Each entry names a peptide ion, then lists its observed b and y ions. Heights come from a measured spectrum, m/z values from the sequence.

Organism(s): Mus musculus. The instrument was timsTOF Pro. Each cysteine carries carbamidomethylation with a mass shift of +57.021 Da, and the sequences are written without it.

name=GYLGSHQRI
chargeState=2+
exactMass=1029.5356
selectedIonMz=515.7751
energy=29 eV
#mass/charge, norm. int., Annotation
334.176, 15, b3
391.198, 5, b4
416.262, 42, y3
478.230, 10, b5
553.320, 38, y4
615.289, 5, b6
640.353, 52, y5
697.374, 100, y6
810.458, 57, y7
//

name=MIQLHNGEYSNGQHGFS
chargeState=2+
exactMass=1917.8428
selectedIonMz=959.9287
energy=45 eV
#mass/charge, norm. int., Annotation
373.190, 100, b3
447.199, 80, y4
486.274, 100, b4
623.333, 62, b5
632.279, 78, y6
737.376, 74, b6
746.322, 39, y7
833.354, 90, y8
996.417, 36, y9
//

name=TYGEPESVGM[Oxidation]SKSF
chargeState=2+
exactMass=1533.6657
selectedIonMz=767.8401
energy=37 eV
#mass/charge, norm. int., Annotation
322.140, 7, b3
451.182, 43, b4
468.245, 67, y4
548.235, 63, b5
615.281, 44, y5
672.302, 69, y6
677.278, 36, b6
771.371, 38, y7
858.403, 34, y8
863.378, 42, b8
987.445, 30, y9
1084.498, 100, y10
//

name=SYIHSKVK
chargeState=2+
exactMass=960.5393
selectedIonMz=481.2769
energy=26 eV
#mass/charge, norm. int., Annotation
364.187, 51, b3
374.276, 88, y3
461.308, 22, y4
501.246, 58, b4
588.278, 54, b5
598.367, 77, y5
711.451, 100, y6
716.373, 31, b6
815.441, 42, b7
//

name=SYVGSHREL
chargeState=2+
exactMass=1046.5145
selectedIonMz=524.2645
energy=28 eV
#mass/charge, norm. int., Annotation
350.171, 6, b3
407.193, 3, b4
417.246, 6, y3
494.225, 4, b5
554.305, 16, y4
631.283, 3, b6
641.337, 21, y5
698.358, 100, y6
787.385, 3, b7
797.426, 63, y7
916.427, 2, b8
960.490, 1, y8
//

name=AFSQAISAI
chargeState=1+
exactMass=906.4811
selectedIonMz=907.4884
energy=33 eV
#mass/charge, norm. int., Annotation
434.203, 21, b4
474.292, 51, y5
505.241, 100, b5
618.325, 84, b6
689.383, 43, y7
705.357, 63, b7
776.394, 46, b8
//

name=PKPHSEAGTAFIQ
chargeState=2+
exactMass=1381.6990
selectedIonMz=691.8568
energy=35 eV
#mass/charge, norm. int., Annotation
478.266, 66, y4
579.314, 100, y5
676.341, 73, b6
707.372, 43, y7
747.378, 33, b7
804.400, 84, b8
836.415, 73, y8
905.448, 66, b9
923.447, 67, y9
976.485, 51, b10
//